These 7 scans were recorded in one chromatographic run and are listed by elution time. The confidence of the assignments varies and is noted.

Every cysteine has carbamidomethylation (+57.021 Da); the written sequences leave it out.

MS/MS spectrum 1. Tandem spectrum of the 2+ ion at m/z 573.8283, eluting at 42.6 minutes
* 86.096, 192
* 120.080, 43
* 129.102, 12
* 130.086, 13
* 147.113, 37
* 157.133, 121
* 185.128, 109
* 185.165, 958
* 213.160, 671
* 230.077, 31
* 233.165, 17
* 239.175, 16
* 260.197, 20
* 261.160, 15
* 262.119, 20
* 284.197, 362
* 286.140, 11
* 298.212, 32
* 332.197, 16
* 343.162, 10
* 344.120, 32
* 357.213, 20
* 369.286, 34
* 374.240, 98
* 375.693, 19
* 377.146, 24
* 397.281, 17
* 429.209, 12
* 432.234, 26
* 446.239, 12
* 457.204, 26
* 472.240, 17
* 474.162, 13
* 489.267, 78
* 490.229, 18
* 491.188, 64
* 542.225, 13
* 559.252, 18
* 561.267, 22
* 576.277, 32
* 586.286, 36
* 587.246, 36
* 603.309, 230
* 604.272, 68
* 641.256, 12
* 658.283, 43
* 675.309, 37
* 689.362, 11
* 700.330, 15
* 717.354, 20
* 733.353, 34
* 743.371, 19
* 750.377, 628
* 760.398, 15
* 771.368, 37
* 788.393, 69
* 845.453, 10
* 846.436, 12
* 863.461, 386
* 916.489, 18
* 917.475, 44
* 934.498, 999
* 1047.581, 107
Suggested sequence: VLALFNDNIK
Assignment confidence: 99%
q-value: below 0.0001
Fragment annotation: {"y1": 147.11, "y2": 260.20, "y3": 374.24, "y4": 489.27, "y5": 603.31, "y6": 750.38, "y6++": 375.69, "y7": 863.46, "y7++": 432.23, "y8": 934.50, "y9": 1047.58, "b2": 213.16, "b3": 284.20, "b4": 397.28, "y1-H2O": 129.10, "y1-NH3": 130.09, "y3-NH3": 357.21, "y4-NH3": 472.24, "y5-NH3": 586.29, "y6-NH3": 733.35, "y7-H2O": 845.45, "y7-NH3": 846.44, "y8-H2O": 916.49, "y8-NH3": 917.48, "a2": 185.17, "a4": 369.29, "internal LA-CO": 157.13, "internal LA": 185.13, "internal ND": 230.08, "internal LF-CO": 233.17, "internal LF": 261.16, "internal FN": 262.12, "internal LAL": 298.21, "internal ALF": 332.20, "internal DNI": 343.16, "internal NDN": 344.12, "internal FND": 377.15, "internal ALFN": 446.24, "internal NDNI": 457.20, "internal LFND": 490.23, "internal FNDN": 491.19, "imm. L/I": 86.10, "imm. F": 120.08}

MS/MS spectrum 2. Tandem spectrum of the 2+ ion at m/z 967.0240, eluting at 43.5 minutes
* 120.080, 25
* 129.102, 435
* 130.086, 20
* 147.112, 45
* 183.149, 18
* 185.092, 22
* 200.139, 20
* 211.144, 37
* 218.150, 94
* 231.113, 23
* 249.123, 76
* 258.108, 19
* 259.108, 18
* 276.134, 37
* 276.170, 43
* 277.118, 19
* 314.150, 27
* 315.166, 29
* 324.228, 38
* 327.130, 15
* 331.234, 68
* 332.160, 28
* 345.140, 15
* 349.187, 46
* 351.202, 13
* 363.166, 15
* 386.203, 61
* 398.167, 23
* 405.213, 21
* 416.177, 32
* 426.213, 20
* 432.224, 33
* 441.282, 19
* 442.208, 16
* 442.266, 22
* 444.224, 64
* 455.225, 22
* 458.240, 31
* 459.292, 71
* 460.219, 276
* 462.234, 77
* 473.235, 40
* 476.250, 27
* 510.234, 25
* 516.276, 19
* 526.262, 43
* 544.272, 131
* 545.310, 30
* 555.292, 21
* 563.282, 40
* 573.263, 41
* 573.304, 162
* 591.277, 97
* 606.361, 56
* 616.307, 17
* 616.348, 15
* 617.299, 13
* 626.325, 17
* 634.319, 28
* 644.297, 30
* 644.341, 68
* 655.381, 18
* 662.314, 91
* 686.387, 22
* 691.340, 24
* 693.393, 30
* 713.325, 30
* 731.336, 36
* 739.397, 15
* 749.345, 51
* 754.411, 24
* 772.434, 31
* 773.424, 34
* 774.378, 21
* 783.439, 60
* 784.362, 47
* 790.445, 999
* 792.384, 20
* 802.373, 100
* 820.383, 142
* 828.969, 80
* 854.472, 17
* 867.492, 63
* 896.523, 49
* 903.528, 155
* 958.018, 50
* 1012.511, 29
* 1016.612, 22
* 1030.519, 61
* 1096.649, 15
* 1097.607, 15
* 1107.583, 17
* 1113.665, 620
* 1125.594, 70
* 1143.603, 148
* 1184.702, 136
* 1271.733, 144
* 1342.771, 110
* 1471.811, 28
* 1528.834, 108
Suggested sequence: EFKGEASAPIIPSFQIAK
Assignment confidence: 99%
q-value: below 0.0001
Fragment annotation: {"y1": 147.11, "y2": 218.15, "y3": 331.23, "y4": 459.29, "y5": 606.36, "y6": 693.39, "y7": 790.45, "y8": 903.53, "y9": 1016.61, "y10": 1113.67, "y11": 1184.70, "y12": 1271.73, "y13": 1342.77, "y14": 1471.81, "y15": 1528.83, "y16++": 828.97, "b2": 277.12, "b3": 405.21, "b4": 462.23, "b5": 591.28, "b6": 662.31, "b7": 749.35, "b8": 820.38, "b10": 1030.52, "b11": 1143.60, "y1-H2O": 129.10, "y1-NH3": 130.09, "y2-H2O": 200.14, "y4-H2O": 441.28, "y4-NH3": 442.27, "y7-H2O": 772.43, "y7-NH3": 773.42, "b2-H2O": 259.11, "b4-H2O": 444.22, "b5-H2O": 573.26, "b6-H2O": 644.30, "b7-H2O": 731.34, "b8-H2O": 802.37, "b10-H2O": 1012.51, "b11-H2O": 1125.59, "a2": 249.12, "a5": 563.28, "a6": 634.32, "a8": 792.38, "parent-H2O++": 958.02, "internal PI-CO": 183.15, "internal PS": 185.09, "internal PI": 211.14, "internal GEA": 258.11, "internal FQ": 276.13, "internal FK": 276.17, "internal PSF-H2O": 314.15, "internal KGE": 315.17, "internal PII": 324.23, "internal PSF": 332.16, "internal GEAS": 345.14, "internal SFQ": 363.17, "internal KGEA": 386.20, "internal PSFQ": 460.22, "internal SFQI": 476.25, "internal PSFQI": 573.30, "internal PSFQIA": 644.34, "internal PIIPSF": 655.38, "imm. F": 120.08}

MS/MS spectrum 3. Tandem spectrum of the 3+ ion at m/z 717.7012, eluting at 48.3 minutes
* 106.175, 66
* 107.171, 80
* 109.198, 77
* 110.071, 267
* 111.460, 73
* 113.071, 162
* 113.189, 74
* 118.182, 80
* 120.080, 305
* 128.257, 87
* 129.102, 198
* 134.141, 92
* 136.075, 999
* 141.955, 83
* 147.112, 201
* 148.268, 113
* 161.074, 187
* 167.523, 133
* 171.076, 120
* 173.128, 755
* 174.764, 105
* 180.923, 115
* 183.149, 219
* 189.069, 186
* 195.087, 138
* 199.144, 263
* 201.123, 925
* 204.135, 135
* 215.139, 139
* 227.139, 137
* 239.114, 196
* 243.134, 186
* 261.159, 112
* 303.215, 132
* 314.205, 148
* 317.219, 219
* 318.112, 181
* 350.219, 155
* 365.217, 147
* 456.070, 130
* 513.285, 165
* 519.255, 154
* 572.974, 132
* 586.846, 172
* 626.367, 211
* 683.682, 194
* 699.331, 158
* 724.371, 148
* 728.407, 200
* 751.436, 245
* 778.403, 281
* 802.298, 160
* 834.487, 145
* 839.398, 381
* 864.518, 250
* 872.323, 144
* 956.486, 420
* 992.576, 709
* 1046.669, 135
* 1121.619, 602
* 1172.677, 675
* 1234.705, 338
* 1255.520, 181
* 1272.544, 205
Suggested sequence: GMELGNDYVPIQGLVFDRK
Assignment confidence: 90%
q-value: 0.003
Fragment annotation: {"y1": 147.11, "y2": 303.22, "y7": 834.49, "y10": 1172.68, "y10++": 586.85, "b2": 189.07, "b3": 318.11, "y1-H2O": 129.10, "a2": 161.07, "imm. F": 120.08, "imm. Y": 136.08}

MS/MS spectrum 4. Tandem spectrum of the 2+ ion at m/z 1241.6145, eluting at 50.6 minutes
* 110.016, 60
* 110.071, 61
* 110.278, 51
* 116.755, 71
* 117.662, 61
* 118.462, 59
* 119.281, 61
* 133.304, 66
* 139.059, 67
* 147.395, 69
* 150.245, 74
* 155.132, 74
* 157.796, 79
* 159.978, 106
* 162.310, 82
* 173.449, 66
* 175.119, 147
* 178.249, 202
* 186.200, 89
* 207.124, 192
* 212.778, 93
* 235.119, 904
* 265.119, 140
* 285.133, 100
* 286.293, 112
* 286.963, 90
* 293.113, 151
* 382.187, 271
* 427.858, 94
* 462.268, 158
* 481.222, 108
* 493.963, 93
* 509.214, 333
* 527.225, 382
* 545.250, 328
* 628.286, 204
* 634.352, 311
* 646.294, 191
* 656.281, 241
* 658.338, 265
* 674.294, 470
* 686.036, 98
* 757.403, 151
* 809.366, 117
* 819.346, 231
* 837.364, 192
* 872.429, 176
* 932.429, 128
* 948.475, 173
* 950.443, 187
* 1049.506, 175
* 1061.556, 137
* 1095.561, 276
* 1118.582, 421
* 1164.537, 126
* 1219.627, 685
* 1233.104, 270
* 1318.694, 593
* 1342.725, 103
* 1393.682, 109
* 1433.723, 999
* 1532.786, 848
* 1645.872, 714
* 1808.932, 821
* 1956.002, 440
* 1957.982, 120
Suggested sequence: EYPHFYLVDVTGLNAEATSSLR
Assignment confidence: 99%
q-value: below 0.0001
Fragment annotation: {"y1": 175.12, "y4": 462.27, "y6": 634.35, "y9": 948.48, "y10": 1061.56, "y11": 1118.58, "y12": 1219.63, "y13": 1318.69, "y14": 1433.72, "y15": 1532.79, "y16": 1645.87, "y17": 1808.93, "y18": 1956.00, "y20++": 1095.56, "b2": 293.11, "b4": 527.23, "b5": 674.29, "b6": 837.36, "b7": 950.44, "b8": 1049.51, "b9": 1164.54, "b4-H2O": 509.21, "b5-H2O": 656.28, "b6-H2O": 819.35, "b7-H2O": 932.43, "a2": 265.12, "a5": 646.29, "a6": 809.37, "parent-NH3++": 1233.10, "internal PH-CO": 207.12, "internal PH": 235.12, "internal HF": 285.13, "internal PHF": 382.19, "internal YPHF": 545.25, "internal PHFYL": 658.34, "internal PHFYLV": 757.40, "imm. H": 110.07}

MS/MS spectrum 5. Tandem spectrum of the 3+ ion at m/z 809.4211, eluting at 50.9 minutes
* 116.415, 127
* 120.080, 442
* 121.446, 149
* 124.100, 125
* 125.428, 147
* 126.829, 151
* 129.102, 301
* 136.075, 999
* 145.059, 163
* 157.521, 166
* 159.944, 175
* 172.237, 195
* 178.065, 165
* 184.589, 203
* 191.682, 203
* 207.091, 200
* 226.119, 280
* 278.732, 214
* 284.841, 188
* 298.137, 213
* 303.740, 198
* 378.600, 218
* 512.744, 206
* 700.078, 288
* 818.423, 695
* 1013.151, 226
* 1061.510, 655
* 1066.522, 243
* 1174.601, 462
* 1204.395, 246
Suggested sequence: APQLGVGDKLCLIGADPLMGSWK
Assignment confidence: 60%
Fragment annotation: {"y7": 818.42, "y10": 1061.51, "y11": 1174.60, "y1-H2O": 129.10}

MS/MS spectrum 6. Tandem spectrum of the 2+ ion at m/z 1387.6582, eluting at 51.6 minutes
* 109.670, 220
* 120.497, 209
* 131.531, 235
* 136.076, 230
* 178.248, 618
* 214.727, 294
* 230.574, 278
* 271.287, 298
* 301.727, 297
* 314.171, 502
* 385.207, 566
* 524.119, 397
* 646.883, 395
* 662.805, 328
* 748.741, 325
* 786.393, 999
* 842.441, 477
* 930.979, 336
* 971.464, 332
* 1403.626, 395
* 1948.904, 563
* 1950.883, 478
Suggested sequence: ALEAVDNIPAGGGDNFVYENGIFYTK
Assignment confidence: 60%
Fragment annotation: {"y7": 842.44, "y18": 1948.90, "b3": 314.17, "b4": 385.21, "imm. Y": 136.08}

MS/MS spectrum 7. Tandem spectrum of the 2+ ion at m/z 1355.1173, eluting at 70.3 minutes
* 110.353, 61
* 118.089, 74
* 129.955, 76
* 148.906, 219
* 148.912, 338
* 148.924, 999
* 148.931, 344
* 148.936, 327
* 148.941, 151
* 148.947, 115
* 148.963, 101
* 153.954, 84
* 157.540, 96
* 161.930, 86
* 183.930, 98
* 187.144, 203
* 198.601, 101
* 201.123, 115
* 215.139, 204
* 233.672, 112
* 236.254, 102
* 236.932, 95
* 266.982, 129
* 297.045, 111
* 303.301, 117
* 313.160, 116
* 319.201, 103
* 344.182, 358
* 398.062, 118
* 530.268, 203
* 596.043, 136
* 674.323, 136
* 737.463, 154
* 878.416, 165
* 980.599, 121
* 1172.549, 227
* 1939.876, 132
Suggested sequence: TIEVPDDPFGGFFDFFGFGSPGGGSR
Assignment confidence: 90%
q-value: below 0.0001
Fragment annotation: {"y6": 530.27, "y8": 674.32, "y10": 878.42, "y12": 1172.55, "y19": 1939.88, "b2": 215.14, "b3": 344.18, "a2": 187.14}

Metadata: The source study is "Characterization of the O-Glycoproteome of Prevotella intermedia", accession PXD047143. Sample source (organism): Prevotella intermedia ATCC 25611 = DSM 20706. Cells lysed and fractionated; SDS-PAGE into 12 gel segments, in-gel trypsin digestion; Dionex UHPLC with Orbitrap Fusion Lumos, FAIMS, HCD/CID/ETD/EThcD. Conditions of this sample: strain: ATCC 25611. Digestion of the proteins employed trypsin. Instrument = Orbitrap Fusion Lumos.